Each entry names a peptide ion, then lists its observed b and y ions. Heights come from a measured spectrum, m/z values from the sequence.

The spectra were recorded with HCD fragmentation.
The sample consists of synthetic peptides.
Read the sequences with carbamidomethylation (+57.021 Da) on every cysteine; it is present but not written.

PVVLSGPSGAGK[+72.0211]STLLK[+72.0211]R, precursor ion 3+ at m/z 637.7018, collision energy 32
> 175.119 [98] (y1)
> 197.128 [56] (b2)
> 296.197 [44] (b3)
> 351.729 [2] (y5 2+)
> 375.235 [38] (y2)
> 409.281 [13] (b4)
> 488.319 [53] (y3)
> 495.303 [7] (y7 2+)
> 496.313 [9] (b5)
> 523.814 [8] (y8 2+)
> 553.334 [55] (b6)
> 601.403 [60] (y4)
> 605.327 [3] (b13 2+)
> 631.359 [5] (y11 2+)
> 679.886 [6] (y12 2+)
> 702.451 [58] (y5)
> 712.393 [5] (b15 2+)
> 737.419 [5] (b8)
> 789.483 [100] (y6)
> 865.478 [10] (b10)
> 907.523 [3] (y17 2+)
> 922.499 [5] (b11)
> 989.599 [9] (y7)
> 1046.620 [26] (y8)
> 1117.658 [4] (y9)
> 1122.615 [8] (b12)
> 1174.679 [6] (y10)
> 1261.711 [1] (y11)
> 1423.779 [2] (b15)

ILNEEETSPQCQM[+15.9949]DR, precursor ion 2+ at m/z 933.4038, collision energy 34
> 175.119 [100] (y1)
> 227.175 [42] (b2)
> 290.146 [16] (y2)
> 341.218 [45] (b3)
> 470.261 [26] (b4)
> 565.240 [24] (y4)

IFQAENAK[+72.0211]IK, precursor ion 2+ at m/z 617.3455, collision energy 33
> 147.113 [29] (y1)
> 260.197 [13] (y2)
> 261.160 [24] (b2)
> 389.218 [14] (b3)
> 460.255 [5] (b4)
> 460.313 [19] (y3)
> 487.269 [4] (y8 2+)
> 531.350 [13] (y4)
> 645.393 [21] (y5)
> 774.436 [33] (y6)
> 845.473 [100] (y7)
> 973.531 [55] (y8)
> 1120.600 [18] (y9)

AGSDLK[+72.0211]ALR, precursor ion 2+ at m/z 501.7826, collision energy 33
> 129.066 [22] (b2)
> 175.119 [70] (y1)
> 216.098 [11] (b3)
> 280.182 [2] (y4 2+)
> 288.203 [24] (y2)
> 331.125 [12] (b4)
> 336.724 [13] (y5 2+)
> 359.240 [83] (y3)
> 437.753 [2] (y7 2+)
> 444.209 [4] (b5)
> 559.356 [100] (y4)
> 644.325 [2] (b6)
> 672.440 [42] (y5)
> 715.362 [4] (b7)
> 787.467 [59] (y6)
> 874.499 [30] (y7)
> 931.521 [31] (y8)

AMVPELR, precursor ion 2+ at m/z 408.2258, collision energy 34
> 175.119 [36] (y1)
> 203.085 [55] (b2)
> 257.653 [24] (y4 2+)
> 288.203 [51] (y2)
> 399.206 [14] (b4)
> 417.246 [10] (y3)
> 514.298 [100] (y4)
> 613.367 [28] (y5)